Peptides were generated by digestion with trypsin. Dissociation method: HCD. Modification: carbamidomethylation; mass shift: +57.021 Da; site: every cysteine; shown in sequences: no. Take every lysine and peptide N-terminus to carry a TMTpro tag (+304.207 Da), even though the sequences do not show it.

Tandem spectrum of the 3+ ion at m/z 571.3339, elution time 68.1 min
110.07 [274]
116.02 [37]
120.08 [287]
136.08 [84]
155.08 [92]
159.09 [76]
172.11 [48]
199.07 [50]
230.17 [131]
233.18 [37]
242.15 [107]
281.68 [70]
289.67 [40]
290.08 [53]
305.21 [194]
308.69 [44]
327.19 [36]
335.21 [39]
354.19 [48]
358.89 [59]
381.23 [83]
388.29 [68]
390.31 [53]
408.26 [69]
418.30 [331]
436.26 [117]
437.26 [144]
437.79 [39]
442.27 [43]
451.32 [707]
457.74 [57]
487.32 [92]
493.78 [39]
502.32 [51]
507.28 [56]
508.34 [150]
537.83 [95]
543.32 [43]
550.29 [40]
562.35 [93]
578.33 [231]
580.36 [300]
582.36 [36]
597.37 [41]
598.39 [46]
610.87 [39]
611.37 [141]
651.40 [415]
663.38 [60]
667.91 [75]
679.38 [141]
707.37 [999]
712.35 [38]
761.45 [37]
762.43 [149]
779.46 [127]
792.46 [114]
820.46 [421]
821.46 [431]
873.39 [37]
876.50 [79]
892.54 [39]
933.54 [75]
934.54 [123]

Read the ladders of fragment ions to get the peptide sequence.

The precursor ion at m/z 571.3339 carries charge 3+, so its neutral mass is 1710.980 Da.

Take water plus a proton (19.018) as the start and read the y series from the C-terminus:
y1 451.32: +432.30 = K(+304.21)
y2 580.36: +129.04 = E
y3 651.40: +71.04 = A
y4 779.46: +128.06 = Q
y5 892.54: +113.08 = L/I
Delta mass, final y ion to intact peptide (MH+): 819.45 = a stretch that the mass alone does not identify

b ladder, starting at 1.007 for a proton, read from the N-terminus:
b1 418.30: +417.29 = L/I with the terminal +304.21
b2 578.33: +160.03 = C(+57.02)
b3 707.37: +129.04 = E
b4 820.46: +113.09 = L/I
b5 933.54: +113.08 = L/I

Record: peptide ICEILQAEK, matched; mass 1710.984 Da, calculated. The steps do not tell L from I, so the letters chosen there are not shown by the ladders.

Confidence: almost certain, 99%
Explained peaks: 242.15 internal LQ, 281.68 y2-H2O(2+), 290.08 internal CE, 305.21 intact tag, 381.23 y4-H2O(2+), 390.31 a1, 418.30 b1, 451.32 y1, 562.35 y2-H2O, 578.33 b2, 580.36 y2, 651.40 y3, 679.38 a3, 707.37 b3, 761.45 y4-H2O, 762.43 y4-NH3, 779.46 y4, 792.46 a4, 820.46 b4, 821.46 b4 13C, 892.54 y5, 933.54 b5